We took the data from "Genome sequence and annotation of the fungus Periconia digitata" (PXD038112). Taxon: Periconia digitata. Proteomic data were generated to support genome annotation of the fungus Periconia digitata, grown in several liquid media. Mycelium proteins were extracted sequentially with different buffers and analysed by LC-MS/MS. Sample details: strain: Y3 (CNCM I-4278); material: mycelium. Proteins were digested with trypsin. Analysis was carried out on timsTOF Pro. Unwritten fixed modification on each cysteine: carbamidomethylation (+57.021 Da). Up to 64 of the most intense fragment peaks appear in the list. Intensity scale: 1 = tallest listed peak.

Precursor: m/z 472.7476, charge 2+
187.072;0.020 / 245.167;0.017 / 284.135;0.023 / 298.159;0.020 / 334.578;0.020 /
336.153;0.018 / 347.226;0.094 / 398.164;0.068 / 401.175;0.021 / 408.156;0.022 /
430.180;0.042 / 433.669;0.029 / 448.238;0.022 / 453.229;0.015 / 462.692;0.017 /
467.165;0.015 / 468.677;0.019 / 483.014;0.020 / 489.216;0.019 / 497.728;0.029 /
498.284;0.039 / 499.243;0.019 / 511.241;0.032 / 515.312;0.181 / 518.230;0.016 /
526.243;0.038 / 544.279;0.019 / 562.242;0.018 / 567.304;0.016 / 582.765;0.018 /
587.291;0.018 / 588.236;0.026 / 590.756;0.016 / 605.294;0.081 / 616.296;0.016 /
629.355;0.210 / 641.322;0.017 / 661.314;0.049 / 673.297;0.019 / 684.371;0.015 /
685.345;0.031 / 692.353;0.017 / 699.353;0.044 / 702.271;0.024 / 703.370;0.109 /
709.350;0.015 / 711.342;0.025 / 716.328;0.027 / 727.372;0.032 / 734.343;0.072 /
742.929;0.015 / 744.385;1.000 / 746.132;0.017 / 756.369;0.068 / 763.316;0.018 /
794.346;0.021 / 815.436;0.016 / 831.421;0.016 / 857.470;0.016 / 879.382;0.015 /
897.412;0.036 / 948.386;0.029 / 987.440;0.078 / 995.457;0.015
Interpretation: SIDNPAISK, probability 95%
Modified residues: none; Explained intensity: 52%; Bonds covered: 5 of 8; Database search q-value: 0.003; Organism: Periconia digitata; Observed mass: 943.481 Da
Fragment matches:
347.23 y3
515.31 y5
629.36 y6
744.39 y7
857.47 y8
498.28 y5-NH3
727.37 y7-NH3
398.16 int. DNPA